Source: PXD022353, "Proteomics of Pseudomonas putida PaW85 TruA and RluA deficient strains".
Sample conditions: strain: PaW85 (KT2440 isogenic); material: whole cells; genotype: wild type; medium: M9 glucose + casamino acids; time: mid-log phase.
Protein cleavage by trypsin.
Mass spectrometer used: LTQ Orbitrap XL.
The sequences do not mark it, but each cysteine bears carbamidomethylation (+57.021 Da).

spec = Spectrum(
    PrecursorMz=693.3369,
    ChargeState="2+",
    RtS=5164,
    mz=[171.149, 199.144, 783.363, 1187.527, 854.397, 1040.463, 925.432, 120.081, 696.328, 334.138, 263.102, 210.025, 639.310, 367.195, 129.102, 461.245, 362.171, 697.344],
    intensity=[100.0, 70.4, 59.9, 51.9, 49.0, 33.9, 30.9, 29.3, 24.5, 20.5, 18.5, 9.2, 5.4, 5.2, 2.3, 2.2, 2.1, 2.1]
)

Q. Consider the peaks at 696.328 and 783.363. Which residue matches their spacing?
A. That is a gap of 87.035, so it matches serine (S) (residue mass 87.032).

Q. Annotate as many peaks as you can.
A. 171.149 = a2; 199.144 = b2; 783.363 = y8; 1187.527 = y12; 854.397 = y9; 1040.463 = y11; 925.432 = y10; 120.081 = imm. F; 696.328 = y7; 334.138 = int. FDA; 263.102 = int. FD; 639.310 = y6; 367.195 = y3; 129.102 = y1-H2O; 461.245 = b4; 362.171 = int. VFD

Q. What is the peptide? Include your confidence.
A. VVFDAASGGSQGYK (0.99)

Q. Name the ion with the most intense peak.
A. The signal at m/z 171.149 is annotated a2: the first 2 residues (VV), charge 1+, minus CO.

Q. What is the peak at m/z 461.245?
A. You are looking at b4 at m/z 461.245, which corresponds to the first 4 residues (VVFD), charge 1+.